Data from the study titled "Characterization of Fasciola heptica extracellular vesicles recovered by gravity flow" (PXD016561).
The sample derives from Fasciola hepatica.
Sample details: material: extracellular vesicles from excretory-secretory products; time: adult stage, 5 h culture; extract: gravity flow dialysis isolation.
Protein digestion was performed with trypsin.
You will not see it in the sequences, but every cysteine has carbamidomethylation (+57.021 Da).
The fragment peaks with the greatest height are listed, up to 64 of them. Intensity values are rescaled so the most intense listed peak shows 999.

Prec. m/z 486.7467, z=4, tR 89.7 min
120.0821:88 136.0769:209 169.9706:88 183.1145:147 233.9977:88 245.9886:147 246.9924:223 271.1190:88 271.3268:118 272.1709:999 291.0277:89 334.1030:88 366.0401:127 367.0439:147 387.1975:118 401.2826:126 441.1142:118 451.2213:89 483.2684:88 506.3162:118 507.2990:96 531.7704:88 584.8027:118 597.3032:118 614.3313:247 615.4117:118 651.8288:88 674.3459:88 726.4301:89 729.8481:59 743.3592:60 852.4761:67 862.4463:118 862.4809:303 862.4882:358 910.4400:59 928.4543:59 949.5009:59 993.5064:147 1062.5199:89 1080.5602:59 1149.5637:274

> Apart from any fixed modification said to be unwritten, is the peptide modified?
The answer is no.

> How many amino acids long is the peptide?
Number of residues: 17.

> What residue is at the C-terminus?
Arginine, symbol R.

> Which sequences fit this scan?
1) VGIHVLQDMSSYQVDPR (99%)

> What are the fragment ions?
136.08 -> imm Y; 272.17 -> y_2; 387.20 -> y_3; 506.32 -> b_5; 531.77 -> b_10-H2O^2+; 597.30 -> y_5-NH3; 614.33 -> y_5; 729.85 -> b_13^2+; 862.48 -> b_8; 993.51 -> b_9; 1062.52 -> b_10-H2O; 1080.56 -> b_10; 1149.56 -> b_11-H2O